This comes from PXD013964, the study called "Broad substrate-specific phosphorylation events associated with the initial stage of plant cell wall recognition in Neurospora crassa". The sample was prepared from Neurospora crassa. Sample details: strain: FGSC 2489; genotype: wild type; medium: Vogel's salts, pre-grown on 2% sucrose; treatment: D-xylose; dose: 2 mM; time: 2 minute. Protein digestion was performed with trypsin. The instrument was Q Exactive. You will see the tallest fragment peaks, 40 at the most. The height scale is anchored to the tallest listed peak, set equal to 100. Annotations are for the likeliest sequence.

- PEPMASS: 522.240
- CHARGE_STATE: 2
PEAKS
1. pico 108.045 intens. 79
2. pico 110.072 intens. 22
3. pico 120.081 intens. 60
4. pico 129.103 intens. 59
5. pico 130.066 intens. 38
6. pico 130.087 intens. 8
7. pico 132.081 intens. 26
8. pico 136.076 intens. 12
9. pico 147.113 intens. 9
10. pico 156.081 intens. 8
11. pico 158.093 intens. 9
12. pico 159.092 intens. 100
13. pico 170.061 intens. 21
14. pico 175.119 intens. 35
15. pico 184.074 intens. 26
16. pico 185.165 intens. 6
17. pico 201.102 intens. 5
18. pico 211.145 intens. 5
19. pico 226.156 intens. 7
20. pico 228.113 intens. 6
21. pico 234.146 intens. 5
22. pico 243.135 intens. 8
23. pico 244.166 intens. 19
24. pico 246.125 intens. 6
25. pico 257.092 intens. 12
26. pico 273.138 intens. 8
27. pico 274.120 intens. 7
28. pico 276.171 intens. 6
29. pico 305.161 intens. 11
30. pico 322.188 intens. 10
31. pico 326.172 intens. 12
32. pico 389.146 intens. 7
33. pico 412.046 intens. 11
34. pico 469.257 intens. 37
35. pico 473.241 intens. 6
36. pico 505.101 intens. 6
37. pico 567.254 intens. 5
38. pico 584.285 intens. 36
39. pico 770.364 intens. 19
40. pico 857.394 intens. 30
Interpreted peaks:
175.12 → y1
322.19 → y2
469.26 → y3
584.29 → y4
770.36 → y5
857.39 → y6
274.12 → b2
158.09 → y1-NH3
305.16 → y2-NH3
567.25 → y4-NH3
246.13 → a2
389.15 → int(SWD)
120.08 → imm(F)
159.09 → imm(W)
Peptide matches: {"WSWDFFR": "secure"}
Matched intensity: 46%
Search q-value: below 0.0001
From protein: Vacuolar protein sorting-associated protein (NCU05837, Q7S5K6)
Protein positions: 360-366
Neutral mass: 1042.465 Da
Order not shown by the fragments: none